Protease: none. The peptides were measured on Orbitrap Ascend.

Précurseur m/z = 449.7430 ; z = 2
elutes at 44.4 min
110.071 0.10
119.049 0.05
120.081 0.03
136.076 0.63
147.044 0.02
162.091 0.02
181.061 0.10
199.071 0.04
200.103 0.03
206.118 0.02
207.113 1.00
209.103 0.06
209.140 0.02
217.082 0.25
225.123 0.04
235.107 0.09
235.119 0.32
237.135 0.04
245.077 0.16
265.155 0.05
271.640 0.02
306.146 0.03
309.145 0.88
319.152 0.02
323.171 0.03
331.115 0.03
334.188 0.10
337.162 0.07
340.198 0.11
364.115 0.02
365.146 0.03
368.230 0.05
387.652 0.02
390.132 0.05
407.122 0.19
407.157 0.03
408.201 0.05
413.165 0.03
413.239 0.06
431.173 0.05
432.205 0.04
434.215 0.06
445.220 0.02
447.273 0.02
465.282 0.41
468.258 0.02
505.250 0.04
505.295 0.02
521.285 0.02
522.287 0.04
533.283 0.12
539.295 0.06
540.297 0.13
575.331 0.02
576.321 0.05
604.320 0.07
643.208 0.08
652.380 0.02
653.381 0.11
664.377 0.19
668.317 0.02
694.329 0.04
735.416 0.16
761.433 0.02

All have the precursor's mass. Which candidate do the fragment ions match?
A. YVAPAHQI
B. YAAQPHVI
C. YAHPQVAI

B fits best.

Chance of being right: 99%
Assignments: imm. H 110.071, imm. Y 136.076, AQ internal 200.103, a2+ 207.113, HV-CO internal 209.140, b2+ 235.107, PH internal 235.119, HV internal 237.135, b3+ 306.146, PHV internal 334.188, y3+ 368.230, AQPH internal 434.215, y4-H2O+ 447.273, y4+ 465.282, y5-NH3+ 576.321, y6+ 664.377, b6+ 668.317, y7+ 735.416
Another precursor seems to contribute: DEIAQHAL, charge 2, m/z 448.73; its peaks: b2+ 245.077, y3+ 340.198, y4+ 468.258, y5+ 539.295, y6+ 652.380